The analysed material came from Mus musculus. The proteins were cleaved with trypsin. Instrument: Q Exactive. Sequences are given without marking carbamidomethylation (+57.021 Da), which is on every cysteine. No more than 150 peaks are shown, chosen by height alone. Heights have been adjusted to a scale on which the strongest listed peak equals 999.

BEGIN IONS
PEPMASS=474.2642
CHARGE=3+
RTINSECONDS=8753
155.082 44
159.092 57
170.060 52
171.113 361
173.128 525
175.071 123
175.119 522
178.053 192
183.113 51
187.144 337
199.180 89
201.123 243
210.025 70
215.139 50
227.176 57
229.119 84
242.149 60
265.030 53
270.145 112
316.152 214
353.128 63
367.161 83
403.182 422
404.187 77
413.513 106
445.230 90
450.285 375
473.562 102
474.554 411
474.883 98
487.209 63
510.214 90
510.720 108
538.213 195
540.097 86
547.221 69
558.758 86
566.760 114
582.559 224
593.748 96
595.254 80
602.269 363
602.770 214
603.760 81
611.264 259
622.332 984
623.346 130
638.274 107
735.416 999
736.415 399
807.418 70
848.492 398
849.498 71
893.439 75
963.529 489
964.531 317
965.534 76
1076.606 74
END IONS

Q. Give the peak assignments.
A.
m/z 175.12: y_1 +R
m/z 450.29: y_3 +FK
m/z 622.33: y_5 +GD
m/z 735.42: y_6 +L
m/z 848.49: y_7 +I
m/z 963.53: y_8 +D
m/z 1076.61: y_9 +L
m/z 171.11: b_2 +AV
m/z 173.13: int. SL-CO
m/z 175.07: int. SS
m/z 183.11: int. SL-H2O
m/z 199.18: int. IL-CO
m/z 201.12: int. SL
m/z 227.18: int. IL
m/z 229.12: int. LD
m/z 316.15: int. SLD
m/z 403.18: int. SSLD
m/z 404.19: int. SSLD 13C
m/z 736.42: y_6 13C
m/z 849.50: y_7 13C
m/z 964.53: y_8 13C
m/z 965.53: y_8 13C2

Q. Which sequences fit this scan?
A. AVSSLDILGDFKR
Certainty: almost certain

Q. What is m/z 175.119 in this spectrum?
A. m/z: 175.119 | Ion: y_1 | Description: the last residue (R), charge 1+

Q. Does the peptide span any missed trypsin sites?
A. The enzyme failed to cut after K12, giving a count of 1.